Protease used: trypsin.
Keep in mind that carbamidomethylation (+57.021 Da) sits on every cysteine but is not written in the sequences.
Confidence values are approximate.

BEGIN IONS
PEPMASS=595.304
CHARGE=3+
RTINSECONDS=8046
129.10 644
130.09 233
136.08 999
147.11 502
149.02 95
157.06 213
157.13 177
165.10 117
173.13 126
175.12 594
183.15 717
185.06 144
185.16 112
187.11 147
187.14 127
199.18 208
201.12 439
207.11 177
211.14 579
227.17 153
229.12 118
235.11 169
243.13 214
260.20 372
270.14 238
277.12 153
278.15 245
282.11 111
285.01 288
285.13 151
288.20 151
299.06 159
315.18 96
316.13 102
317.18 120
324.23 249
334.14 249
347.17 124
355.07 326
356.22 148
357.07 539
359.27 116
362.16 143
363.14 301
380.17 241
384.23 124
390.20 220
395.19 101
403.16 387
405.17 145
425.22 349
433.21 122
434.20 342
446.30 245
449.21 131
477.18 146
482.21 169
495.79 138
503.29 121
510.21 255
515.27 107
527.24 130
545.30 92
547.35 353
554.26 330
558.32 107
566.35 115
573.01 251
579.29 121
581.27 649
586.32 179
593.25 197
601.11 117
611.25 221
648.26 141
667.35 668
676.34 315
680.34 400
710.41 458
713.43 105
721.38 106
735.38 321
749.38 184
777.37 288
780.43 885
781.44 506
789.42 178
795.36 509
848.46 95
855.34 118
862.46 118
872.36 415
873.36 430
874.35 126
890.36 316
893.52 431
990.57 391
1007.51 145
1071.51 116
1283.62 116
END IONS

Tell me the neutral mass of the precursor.
The value is 1782.890 Da, the product of (m/z − 1.00728) and 3.

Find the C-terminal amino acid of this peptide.
Arginine (R).

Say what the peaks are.
175.12: y1 | 347.17: y3 | 434.20: y4 | 581.27: y5 | 680.34: y6 | 795.36: y7 | 1007.51: y9 | 1283.62: y11 | 201.12: b2 | 777.37: b7 | 173.13: a2 | 749.38: a7

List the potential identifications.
{"ISGDKFELVDVFSGDR": "fairly high, 90%"}
Another precursor seems to contribute: QNHFTFDIAYTSVLK (3+, m/z 595.31): 147.11: y1 | 260.20: y2 | 359.27: y3 | 380.17: b3 | 446.30: y4 | 527.24: b4 | 547.35: y5 | 710.41: y6 | 781.44: y7